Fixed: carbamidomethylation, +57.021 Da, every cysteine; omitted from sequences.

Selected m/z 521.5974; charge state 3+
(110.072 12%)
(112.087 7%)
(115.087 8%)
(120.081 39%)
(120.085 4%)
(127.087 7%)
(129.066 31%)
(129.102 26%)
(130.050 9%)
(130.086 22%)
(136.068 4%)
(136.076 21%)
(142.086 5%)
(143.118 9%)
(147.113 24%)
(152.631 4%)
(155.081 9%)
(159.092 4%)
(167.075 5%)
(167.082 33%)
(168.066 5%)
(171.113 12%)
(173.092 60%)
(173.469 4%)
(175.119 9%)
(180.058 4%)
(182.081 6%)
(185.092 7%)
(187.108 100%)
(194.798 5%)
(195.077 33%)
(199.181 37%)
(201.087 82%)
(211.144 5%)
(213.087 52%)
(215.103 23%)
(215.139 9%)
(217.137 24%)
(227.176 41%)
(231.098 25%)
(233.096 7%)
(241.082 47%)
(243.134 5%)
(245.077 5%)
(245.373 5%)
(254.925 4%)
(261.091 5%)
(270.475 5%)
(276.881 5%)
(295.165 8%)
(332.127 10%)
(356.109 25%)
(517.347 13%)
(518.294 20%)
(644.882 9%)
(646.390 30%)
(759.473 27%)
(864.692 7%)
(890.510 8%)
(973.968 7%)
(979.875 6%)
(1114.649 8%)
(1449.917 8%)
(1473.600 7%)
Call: EEDVAEMLETLRK [0.90]
Theoretical neutral mass: 1561.7658 Da | Mass error: +2.9 ppm | Share of listed intensity explained: 23% | Backbone bonds with an ion: 5 of 12 | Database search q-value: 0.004 | Source protein: Trigger factor (tig, A0A191W2Z4) | Protein positions: 134-146 | Organism: Vibrio anguillarum | Observed mass: 1561.770 Da
Matched peaks:
y1: 147.113
y4: 517.347
y5: 646.390
y6: 759.473
y7: 890.510
y1-H2O: 129.102
y1-NH3: 130.086
b2-H2O: 241.082
b3-H2O: 356.109
a2: 231.098
imm. R-NH3: 112.087

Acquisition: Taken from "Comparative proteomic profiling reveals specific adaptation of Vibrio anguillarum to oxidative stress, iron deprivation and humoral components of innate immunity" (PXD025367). Sample: Vibrio anguillarum. Protein digestion was performed with trypsin. MS/MS on Q Exactive, fragmentation by HCD.